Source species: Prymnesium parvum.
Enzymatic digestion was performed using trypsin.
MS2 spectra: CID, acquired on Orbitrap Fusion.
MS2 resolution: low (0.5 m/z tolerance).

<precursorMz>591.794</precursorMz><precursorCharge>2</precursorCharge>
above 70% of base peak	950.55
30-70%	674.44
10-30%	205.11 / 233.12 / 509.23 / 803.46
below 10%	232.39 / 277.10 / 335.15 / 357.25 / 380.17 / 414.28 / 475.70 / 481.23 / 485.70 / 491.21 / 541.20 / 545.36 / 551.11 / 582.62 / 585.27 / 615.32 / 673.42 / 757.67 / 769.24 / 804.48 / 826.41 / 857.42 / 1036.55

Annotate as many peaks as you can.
{"y3": 357.25, "y4": 414.28, "y6": 674.44, "y7": 803.46, "y8": 950.55, "y8(2+)": 475.70, "b2": 233.12, "b3": 380.17, "b4": 509.23, "b7": 826.41, "b9": 1036.55, "b4-18": 491.21, "a2": 205.11, "precursor-18(2+)": 582.62, "y7 iso1": 804.48}

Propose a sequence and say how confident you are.
TMFEPYGPIK
Est. probability: 99%